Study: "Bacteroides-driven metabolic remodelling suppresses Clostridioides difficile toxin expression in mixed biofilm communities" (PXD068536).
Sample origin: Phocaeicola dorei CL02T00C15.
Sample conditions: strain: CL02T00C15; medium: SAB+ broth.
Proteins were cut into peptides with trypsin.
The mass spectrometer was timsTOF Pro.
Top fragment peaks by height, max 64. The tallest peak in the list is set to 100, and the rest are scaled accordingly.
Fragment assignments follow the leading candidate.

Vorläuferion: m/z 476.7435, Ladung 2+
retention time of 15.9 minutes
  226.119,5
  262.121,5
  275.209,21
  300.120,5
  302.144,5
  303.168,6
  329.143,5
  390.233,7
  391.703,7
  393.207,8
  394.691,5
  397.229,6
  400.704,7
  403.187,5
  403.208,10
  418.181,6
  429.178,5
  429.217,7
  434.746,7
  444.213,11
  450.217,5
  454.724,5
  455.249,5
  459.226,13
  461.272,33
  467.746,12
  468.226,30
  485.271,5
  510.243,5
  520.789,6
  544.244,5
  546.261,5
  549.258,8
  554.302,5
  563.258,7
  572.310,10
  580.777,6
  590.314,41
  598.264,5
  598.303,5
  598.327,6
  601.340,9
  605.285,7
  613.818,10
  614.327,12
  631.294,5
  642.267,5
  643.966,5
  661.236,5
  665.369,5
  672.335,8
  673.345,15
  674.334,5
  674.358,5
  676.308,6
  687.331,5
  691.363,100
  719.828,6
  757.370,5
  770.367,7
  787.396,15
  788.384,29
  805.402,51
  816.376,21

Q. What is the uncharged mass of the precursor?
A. 951.472 Da, i.e. (m/z − 1.00728) × 2.

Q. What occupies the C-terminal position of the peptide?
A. Lysine [K].

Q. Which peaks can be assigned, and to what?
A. {"y2": 275.209, "y3": 390.233, "y4": 461.272, "y5": 590.314, "y6": 691.363, "y7": 805.402, "y7++": 403.208, "b2": 262.121, "y5-H2O": 572.310, "y6-H2O": 673.345, "y6-NH3": 674.334, "y7-H2O": 787.396, "y7-NH3": 788.384, "y7-NH3++": 394.691, "b6-NH3": 661.236, "prec-NH3++": 468.226, "int(EADK)": 444.213}

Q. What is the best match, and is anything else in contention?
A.
#1 FNTEADKK [99%]